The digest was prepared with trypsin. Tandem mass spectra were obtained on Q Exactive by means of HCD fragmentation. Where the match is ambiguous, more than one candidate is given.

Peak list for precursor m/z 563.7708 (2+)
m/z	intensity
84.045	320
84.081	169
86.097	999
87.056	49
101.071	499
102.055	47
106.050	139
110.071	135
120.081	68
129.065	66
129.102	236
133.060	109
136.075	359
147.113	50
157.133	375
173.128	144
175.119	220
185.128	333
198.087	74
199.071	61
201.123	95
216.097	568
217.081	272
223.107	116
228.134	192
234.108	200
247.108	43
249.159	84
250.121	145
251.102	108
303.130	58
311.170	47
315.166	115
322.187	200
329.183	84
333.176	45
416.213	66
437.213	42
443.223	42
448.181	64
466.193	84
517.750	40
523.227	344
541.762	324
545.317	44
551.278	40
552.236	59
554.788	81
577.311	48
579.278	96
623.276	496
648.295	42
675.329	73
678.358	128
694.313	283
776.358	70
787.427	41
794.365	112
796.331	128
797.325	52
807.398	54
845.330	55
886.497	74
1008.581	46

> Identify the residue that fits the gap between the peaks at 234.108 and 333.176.
The step is 99.068; valine (V) has residue mass 99.068 and matches it.

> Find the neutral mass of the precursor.
By the relation M = (m/z − 1.00728) × 2, M is 1125.527 Da.

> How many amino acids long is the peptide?
10 residues.

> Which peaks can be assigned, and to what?
106.05 = y1, 234.11 = y2, 333.18 = y3, 251.10 = b2, 466.19 = b4, 579.28 = b5, 794.37 = b7, 216.10 = y2-H2O, 217.08 = y2-NH3, 315.17 = y3-H2O, 443.22 = y4-H2O, 448.18 = b4-H2O, 648.30 = b6-H2O, 776.36 = b7-H2O, 223.11 = a2, 551.28 = a5, 303.13 = internal SSQ, 311.17 = internal SQL-H2O, 329.18 = internal SQL, 416.21 = internal SSQL, 84.05 = Q-NH3 immonium, 86.10 = L/I immonium, 101.07 = Q immonium, 136.08 = Y immonium

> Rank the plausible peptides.
YSSQLSQVQS (confidence 99%)

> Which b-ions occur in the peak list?
b2, b4, b5 and b7.

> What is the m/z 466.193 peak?
That peak, m/z 466.193, is b4: the first 4 residues (YSSQ), charge 1+.